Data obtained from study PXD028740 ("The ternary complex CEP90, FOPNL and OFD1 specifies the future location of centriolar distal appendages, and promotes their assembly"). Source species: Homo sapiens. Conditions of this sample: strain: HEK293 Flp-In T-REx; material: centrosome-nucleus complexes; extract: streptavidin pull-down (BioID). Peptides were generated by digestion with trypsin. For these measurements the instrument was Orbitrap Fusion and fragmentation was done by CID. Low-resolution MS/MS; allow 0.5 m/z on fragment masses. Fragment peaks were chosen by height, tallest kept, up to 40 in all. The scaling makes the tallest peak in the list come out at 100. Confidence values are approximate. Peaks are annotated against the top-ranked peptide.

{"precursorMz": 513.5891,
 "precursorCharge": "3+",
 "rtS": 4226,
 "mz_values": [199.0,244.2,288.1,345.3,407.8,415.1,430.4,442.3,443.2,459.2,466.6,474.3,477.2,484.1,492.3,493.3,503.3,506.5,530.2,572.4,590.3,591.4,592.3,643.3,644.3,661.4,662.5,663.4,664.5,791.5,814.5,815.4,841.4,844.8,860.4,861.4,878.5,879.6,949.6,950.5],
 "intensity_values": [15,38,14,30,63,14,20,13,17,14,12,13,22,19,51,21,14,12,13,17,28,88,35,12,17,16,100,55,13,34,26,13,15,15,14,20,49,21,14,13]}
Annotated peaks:
* 244.2 = y2
* 345.3 = y3
* 492.3 = y4
* 591.4 = y5
* 662.5 = y6
* 791.5 = y7
* 878.5 = y8
* 949.6 = y9
* 477.2 = b5
* 590.3 = b6
* 661.4 = b7
* 474.3 = y4-H2O
* 459.2 = b5-H2O
* 572.4 = b6-H2O
* 643.3 = b7-H2O
* 430.4 = b9-H2O²⁺
* 493.3 = y4 13C
* 592.3 = y5 13C
* 663.4 = y6 13C
* 879.6 = y8 13C
What it could be:
1) ASC(+57.02)SALASEAVFTPK [high, 99%]
Formula: C66H107N17O23S; Protein: Isoform 3 of Ligand-dependent corepressor (LCOR, Q96JN0-3); Position in protein: 529-543; Measured neutral mass: 1537.745 Da; Order taken from the database: A1-A5, P14-K15